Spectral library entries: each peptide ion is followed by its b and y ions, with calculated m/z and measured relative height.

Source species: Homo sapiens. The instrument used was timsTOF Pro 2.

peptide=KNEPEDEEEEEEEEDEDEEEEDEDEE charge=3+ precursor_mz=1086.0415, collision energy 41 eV
148.0604 100 y1
277.1030 3 y2
372.1878 6 b3
392.1300 5 y3
469.2405 2 b4
486.2013 6 b8++
521.1725 5 y4
550.7225 3 b9++
598.2831 8 b5
615.2438 6 b10++
636.1995 4 y5
679.7651 7 b11++
713.3101 9 b6
744.2864 10 b12++
765.2421 5 y6
808.8077 7 b13++
842.3527 6 b7
873.3290 2 b14++
894.2847 1 y7
930.8425 4 b15++
971.3953 5 b8
995.3638 3 b16++
1023.3273 4 y8
1100.4379 9 b9
1117.3986 3 b18++
1152.3699 4 y9
1229.4805 7 b10
1246.4412 3 b20++
1358.5231 8 b11
1487.5657 3 b12
1490.5107 3 b24++
1511.4663 2 y12
1616.6082 5 b13
1640.5089 4 y13
1745.6508 2 b14
1860.6777 2 b15
1898.5941 1 y15
1989.7203 4 b16

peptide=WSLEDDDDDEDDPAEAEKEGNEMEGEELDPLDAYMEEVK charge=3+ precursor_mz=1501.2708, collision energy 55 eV
147.1128 68 y1
516.2453 84 b4
631.2722 93 b5
635.3069 100 y5
798.3702 93 y6
861.3261 61 b7
869.3980 28 y15++
976.3530 65 b8
984.4343 15 y8
1091.3800 56 b9
1194.5710 57 y10
1220.4226 71 b10
1309.5980 69 y11
1335.4496 61 b11
1378.1017 37 y24++
1422.6821 79 y12
1442.6229 84 y25++
1450.4764 15 b12
1476.0438 71 b26++
1526.6680 95 y27++
1540.5651 71 b27++
1551.7247 27 y13
1641.6948 43 y29++
1654.6206 88 b29++
1706.2162 68 y30++
1737.7888 13 y15
1747.6089 36 b15
1763.7296 56 y31++
1818.6460 27 b16
1821.2430 27 y32++
1993.7836 76 y35++
1997.8718 13 y17

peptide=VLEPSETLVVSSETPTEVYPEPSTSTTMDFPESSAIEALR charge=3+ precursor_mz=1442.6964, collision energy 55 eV
175.1190 79 y1
342.2024 59 b3
359.2401 44 y3
488.2827 46 y4
526.2871 38 b5
536.7853 61 y10++
601.3668 36 y5
655.3297 11 b6
672.4039 41 y6
756.3774 50 b7
759.4359 50 y7
846.4680 62 y8
869.4615 60 b8
968.5299 56 b9
975.5106 34 y9
1020.4832 62 y19++
1067.5983 39 b10
1072.5634 100 y10
1133.5309 49 y21++
1154.6304 22 b11
1215.0625 59 y22++
1219.6317 72 y11
1334.6587 29 y12
1370.7050 36 b13
1465.6991 59 y13
1471.7527 8 b14
1566.7468 47 y14
1568.8054 9 b15
1667.7946 9 y15
1669.8530 8 b16
1754.8265 51 y16
1798.8956 8 b17
1855.8743 18 y17
1897.9641 32 b18
1942.9062 27 y18

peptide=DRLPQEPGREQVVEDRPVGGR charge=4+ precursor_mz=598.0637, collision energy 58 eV
272.1353 62 b2
289.1619 42 y3
385.2194 73 b3
388.2303 45 y4
443.2305 37 y8++
485.2831 100 y5
492.7647 48 y9++
525.2780 48 b9++
542.2989 28 y10++
589.7993 66 b10++
606.3282 57 y11++
610.3307 40 b5
641.3842 18 y6
670.8495 75 y12++
703.3628 44 b12++
739.3734 40 b6
756.4111 38 y7
817.4183 70 b14++
825.9371 55 y15++
893.4476 18 b8
1083.5906 8 y10

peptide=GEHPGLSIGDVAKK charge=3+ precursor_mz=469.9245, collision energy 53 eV
275.2078 95 y2
324.1302 100 b3
346.2449 29 y3
421.1830 59 b4
445.3133 53 y4
478.2045 51 b5
560.3402 86 y5
591.2885 32 b6
617.3617 59 y6
678.3206 41 b7

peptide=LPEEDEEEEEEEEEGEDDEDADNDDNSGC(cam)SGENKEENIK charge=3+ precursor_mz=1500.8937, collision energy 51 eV
340.1867 88 b3
374.2398 22 y3
437.7351 82 y7++
503.2824 49 y4
584.2562 37 b5
632.3250 54 y5
654.2985 100 y11++
682.8091 35 y12++
713.2988 56 b6
783.3467 61 y14++
840.8601 54 y15++
842.3414 34 b7
874.4629 21 y7
955.3951 54 y17++
971.3840 21 b8
1012.9085 55 y18++
1048.4271 47 y19++
1060.5270 36 y9
1100.4266 31 b9
1105.9406 62 y20++
1147.5590 19 y10
1170.4619 34 y21++
1229.4692 63 b10
1307.5896 39 y11
1358.5118 38 b11
1378.5209 52 y25++
1443.0421 47 y26++
1487.5544 52 b12
1507.5635 33 y27++
1565.6860 9 y14
1572.0847 57 y28++
1616.5969 36 b13
1680.7130 34 y15
1701.1273 54 y30++
1745.6395 40 b14
1765.6486 48 y31++